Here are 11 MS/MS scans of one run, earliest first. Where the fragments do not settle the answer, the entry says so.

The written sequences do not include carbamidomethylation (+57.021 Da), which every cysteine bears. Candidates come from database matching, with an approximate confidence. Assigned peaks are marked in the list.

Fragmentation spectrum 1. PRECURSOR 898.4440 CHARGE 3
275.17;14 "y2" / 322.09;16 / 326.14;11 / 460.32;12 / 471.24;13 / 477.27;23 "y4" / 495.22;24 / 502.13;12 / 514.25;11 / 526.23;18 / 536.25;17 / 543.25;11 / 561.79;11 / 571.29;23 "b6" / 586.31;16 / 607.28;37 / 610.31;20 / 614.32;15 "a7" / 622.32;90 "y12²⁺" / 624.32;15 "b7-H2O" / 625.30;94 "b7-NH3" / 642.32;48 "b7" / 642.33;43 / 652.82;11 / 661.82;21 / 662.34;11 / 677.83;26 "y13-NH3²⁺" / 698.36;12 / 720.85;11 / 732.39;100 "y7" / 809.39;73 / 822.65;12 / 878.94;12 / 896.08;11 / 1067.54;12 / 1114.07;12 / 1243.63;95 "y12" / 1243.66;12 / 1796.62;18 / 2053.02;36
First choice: VNAGQTAPAQQGQAQPGQTQPGTTTKQ
Confidence in the match: 60%

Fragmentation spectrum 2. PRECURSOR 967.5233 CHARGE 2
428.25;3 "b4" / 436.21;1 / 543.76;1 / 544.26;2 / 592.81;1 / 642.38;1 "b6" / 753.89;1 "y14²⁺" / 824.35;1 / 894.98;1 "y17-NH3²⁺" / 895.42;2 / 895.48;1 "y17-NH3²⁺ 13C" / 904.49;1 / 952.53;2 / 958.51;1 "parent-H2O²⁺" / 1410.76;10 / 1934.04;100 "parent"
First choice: KAIDTITAGHADSHQLKK
Confidence in the match: 60%

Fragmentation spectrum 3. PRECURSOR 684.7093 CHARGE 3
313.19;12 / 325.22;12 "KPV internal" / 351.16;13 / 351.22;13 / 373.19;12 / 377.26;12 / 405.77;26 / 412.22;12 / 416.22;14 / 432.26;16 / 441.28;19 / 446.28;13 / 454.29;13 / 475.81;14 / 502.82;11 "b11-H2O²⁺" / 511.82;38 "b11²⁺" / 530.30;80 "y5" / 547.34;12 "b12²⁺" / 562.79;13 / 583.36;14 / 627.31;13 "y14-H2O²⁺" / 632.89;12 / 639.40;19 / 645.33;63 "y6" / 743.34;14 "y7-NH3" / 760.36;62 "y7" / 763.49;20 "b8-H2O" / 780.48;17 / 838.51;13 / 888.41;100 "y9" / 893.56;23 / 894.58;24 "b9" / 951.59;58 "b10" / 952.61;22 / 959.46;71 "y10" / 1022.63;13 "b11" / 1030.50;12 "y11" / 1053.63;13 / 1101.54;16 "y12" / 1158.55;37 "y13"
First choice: KGAKPVTVIGAAAGADDGAINR
Confidence in the match: 90%
Protein match: beta-glucosidase (CCNA_03149, A0A0H3CBJ4)
Position in protein: 109-130

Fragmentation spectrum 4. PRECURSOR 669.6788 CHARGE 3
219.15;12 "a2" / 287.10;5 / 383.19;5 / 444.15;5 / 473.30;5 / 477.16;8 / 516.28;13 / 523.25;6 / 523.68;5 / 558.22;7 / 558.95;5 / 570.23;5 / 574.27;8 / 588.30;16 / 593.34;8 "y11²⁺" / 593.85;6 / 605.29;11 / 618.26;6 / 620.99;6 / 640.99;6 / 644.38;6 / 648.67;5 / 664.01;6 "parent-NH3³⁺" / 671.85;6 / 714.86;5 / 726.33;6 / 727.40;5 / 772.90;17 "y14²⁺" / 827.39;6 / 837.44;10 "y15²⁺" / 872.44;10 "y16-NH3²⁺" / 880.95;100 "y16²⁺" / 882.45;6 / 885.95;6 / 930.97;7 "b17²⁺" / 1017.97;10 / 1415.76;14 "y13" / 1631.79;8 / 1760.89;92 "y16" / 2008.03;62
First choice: FVSEEMVKSDRPELAAAK
Confidence in the match: 90%
Protein match: Electron transfer flavoprotein subunit alpha (CCNA_00763, A0A0H3C7R1)
Position in protein: 176-193

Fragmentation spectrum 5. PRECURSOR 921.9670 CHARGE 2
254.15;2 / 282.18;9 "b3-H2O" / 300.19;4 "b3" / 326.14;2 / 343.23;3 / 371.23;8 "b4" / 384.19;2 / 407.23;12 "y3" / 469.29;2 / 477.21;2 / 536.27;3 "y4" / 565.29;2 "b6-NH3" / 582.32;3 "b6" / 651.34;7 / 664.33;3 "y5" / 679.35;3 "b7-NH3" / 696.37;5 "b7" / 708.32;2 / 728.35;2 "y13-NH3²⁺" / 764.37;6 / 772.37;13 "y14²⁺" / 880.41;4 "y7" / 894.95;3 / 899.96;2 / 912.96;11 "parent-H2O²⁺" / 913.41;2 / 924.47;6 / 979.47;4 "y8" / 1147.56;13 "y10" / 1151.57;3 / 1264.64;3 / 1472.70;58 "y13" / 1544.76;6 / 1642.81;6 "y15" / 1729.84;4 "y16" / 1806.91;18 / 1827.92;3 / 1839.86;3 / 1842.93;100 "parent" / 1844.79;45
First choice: ISVAPNNPAVDTQEPYK
Confidence in the match: 99%
Protein match: 3-hydroxy-3-methylglutaryl CoA synthase (CCNA_01498, A0A0H3C882)
Position in protein: 379-395

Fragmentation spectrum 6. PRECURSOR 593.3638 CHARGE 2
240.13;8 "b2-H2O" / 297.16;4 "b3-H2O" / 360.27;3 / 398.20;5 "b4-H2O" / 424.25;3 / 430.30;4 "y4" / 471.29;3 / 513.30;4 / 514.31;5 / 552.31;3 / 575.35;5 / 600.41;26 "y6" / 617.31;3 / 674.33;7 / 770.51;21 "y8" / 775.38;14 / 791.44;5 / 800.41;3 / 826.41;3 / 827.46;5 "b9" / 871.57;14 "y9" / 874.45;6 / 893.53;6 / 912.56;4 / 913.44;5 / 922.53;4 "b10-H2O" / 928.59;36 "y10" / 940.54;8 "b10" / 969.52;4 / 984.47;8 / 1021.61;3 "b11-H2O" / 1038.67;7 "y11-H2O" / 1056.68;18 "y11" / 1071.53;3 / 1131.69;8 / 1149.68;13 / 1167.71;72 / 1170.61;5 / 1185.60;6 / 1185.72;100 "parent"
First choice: EKGTGLGLAIVK
Confidence in the match: 99%
Protein match: histidine kinase (ntrY, A0A0H3C8W0)
Position in protein: 691-702
Further peaks fit a co-eluting peptide: LSIVTGPNMAGK (2+, m/z 594.33): 617.31 y6, 674.33 y7, 775.38 y8, 874.45 y9

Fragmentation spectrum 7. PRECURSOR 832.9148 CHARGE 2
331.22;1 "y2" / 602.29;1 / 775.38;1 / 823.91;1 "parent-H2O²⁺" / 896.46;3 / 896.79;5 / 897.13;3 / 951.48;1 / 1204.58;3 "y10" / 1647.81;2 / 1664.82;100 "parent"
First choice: AFIECPTFVGPDRR
Confidence in the match: 60%

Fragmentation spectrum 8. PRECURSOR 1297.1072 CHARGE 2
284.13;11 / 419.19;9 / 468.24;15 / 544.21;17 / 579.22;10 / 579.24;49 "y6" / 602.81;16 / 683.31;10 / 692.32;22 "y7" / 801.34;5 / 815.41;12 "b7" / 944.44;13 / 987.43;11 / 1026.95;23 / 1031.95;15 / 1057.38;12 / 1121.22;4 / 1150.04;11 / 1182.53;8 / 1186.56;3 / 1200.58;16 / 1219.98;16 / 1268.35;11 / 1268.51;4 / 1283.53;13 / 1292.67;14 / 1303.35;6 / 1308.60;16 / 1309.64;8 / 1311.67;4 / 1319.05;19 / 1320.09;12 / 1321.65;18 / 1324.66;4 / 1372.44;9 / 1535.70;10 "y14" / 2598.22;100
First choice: IEEKEVSKDELLEEDDLPEGYGG
Confidence in the match: 60%

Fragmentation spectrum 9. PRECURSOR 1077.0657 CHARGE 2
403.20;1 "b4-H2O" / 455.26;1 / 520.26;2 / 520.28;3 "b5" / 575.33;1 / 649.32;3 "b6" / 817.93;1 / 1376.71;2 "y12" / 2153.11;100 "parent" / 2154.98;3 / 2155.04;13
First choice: GYSLVEKPGAFPEFEIELK
Confidence in the match: 60%

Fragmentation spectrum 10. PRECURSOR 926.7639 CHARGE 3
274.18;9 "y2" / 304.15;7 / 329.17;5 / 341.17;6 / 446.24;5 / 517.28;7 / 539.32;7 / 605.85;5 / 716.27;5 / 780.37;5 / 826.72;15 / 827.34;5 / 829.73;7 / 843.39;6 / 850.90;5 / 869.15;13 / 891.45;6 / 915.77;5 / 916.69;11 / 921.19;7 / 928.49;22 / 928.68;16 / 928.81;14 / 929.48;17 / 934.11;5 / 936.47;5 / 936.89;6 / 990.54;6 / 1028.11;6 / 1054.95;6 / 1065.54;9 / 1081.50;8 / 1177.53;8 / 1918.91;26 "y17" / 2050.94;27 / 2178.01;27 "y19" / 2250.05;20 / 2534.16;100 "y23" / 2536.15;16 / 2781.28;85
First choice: MLGPMAQMAGALEHHDLPCIDSEVR
Confidence in the match: 60%

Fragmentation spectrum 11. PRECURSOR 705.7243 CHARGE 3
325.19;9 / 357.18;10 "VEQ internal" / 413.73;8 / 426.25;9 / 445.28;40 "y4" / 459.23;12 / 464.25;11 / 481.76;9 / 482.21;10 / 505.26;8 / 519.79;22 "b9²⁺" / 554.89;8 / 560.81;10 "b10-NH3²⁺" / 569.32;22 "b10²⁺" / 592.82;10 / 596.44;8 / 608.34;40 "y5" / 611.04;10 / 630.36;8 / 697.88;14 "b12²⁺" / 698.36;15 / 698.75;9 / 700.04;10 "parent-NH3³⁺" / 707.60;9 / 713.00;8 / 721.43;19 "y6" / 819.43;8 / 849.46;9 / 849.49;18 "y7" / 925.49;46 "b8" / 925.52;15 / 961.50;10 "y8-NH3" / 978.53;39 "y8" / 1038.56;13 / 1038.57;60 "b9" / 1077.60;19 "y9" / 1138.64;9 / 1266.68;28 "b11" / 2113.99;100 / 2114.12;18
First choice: LNNNRIEALVEQLYAINK
Confidence in the match: 90%
Protein match: RNA polymerase sigma factor RpoD (rpoD, P52324)
Position in protein: 301-318

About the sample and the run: Species of origin: Caulobacter vibrioides NA1000. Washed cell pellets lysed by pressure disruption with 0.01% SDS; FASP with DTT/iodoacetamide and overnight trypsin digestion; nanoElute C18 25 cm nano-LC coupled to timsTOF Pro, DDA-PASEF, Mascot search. Recorded for this sample: strain: NA1000; material: whole cells. Enzymatic digestion was performed using trypsin. Acquisition was done on timsTOF Pro.